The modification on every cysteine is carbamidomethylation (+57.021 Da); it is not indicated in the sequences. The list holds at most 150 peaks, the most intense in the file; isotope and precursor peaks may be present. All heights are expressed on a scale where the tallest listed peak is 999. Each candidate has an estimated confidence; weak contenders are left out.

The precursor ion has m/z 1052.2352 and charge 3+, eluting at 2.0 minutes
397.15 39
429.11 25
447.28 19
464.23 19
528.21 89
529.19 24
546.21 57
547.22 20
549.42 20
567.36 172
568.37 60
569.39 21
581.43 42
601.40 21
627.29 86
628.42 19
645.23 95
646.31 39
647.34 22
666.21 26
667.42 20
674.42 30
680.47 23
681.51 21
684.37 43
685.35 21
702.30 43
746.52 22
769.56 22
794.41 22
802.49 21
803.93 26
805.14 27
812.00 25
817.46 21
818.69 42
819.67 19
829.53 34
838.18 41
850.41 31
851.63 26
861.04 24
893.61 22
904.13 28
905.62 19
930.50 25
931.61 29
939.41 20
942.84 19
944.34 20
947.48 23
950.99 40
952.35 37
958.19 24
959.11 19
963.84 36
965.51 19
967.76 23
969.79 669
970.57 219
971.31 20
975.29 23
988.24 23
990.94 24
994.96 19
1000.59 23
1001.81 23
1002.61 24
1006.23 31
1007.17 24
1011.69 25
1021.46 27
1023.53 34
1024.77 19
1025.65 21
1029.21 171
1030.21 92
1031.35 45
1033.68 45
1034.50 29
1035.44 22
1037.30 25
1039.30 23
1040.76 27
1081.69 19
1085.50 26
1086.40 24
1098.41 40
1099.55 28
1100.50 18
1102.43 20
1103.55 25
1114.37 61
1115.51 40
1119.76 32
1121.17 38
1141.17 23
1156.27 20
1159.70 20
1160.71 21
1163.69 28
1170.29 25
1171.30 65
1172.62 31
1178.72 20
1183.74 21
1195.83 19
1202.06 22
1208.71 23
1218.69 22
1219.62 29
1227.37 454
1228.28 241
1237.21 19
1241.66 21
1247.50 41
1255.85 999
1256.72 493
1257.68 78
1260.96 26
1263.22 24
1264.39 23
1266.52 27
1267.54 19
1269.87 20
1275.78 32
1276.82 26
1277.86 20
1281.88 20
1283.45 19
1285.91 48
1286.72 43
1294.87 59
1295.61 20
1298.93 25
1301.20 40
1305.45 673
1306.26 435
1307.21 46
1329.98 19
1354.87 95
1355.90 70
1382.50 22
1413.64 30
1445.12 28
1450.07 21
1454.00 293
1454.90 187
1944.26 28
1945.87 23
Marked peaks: 567.36 y5 | 680.47 y6 | 930.50 y8 | 1029.21 y19²⁺ | 1227.37 y23²⁺ | 1255.85 y24²⁺ | 1305.45 y25²⁺ | 1354.87 y26²⁺ | 1454.00 y28²⁺ | 969.79 y28³⁺ | 546.21 b5 | 645.23 b6 | 702.30 b7 | 1098.41 b11 | 1183.74 y11-H2O | 528.21 b5-H2O | 627.29 b6-H2O | 529.19 b5-H2O 13C | 547.22 b5 13C | 568.37 y5 13C | 628.42 b6-H2O 13C | 646.31 b6 13C | 1099.55 b11 13C
Call: TM(+15.99)PTVVGPEGLPSETEIAQSLAHLLPPILK
Certainty: 90%
Could also be: none close
Intensity explained: 46% | Bond coverage: 9 of 29 | Measured neutral mass: 3153.684 Da | Order not shown by the fragments: T1-M2, P3-T4, P8-L11, P12-A22, H23-L24, P26-K30

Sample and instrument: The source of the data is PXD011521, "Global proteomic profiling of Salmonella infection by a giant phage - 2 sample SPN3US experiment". The digestion used trypsin. The peptides were measured on LTQ Orbitrap Velos. Fragment masses are of low resolution, good to about 0.5 m/z.